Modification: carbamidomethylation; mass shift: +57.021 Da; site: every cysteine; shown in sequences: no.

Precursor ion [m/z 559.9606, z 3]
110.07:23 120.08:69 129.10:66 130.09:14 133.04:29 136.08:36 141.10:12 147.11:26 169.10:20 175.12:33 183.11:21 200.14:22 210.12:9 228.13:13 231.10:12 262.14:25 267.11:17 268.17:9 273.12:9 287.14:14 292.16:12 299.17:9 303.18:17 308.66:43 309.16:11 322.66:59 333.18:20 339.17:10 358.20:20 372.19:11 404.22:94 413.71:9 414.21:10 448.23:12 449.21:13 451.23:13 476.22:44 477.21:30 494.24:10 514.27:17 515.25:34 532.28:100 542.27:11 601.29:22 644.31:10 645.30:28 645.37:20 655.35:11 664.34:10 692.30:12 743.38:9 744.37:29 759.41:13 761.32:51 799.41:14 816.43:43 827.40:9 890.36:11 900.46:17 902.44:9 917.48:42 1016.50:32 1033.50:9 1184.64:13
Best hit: QVEHPAVTGNLQTQR, very high, 99%
PTMs: none; Share of listed intensity explained: 58%; Organism: Homo sapiens; Neutral mass: 1676.860 Da; Stretches of unproven order: Q1-V2, E3-H4, P5-V7
Peak assignments: 110.07: immonium H; 141.10: int PA-CO; 169.10: int PA; 175.12: y1; 200.14: a2; 210.12: b2-H2O; 228.13: b2; 267.11: int EH; 268.17: int PAV; 273.12: int TGN; 287.14: b5-H2O++; 303.18: y2; 322.66: b6-H2O++; 339.17: b3-H2O; 372.19: b7-H2O++; 404.22: y3; 451.23: b9-H2O++; 476.22: b4-H2O; 477.21: b4-NH3; 494.24: b4; 514.27: y4-H2O; 515.25: y4-NH3; 532.28: y4; 644.31: b6-H2O; 645.30: b6-NH3; 645.37: y5; 743.38: b7-H2O; 744.37: b7-NH3; 759.41: y6; 799.41: y7-NH3; 816.43: y7; 900.46: y8-NH3; 902.44: b9-NH3; 917.48: y8; 1033.50: b10; 1184.64: y11

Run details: The sample is from Homo sapiens. Peptides were fragmented with HCD.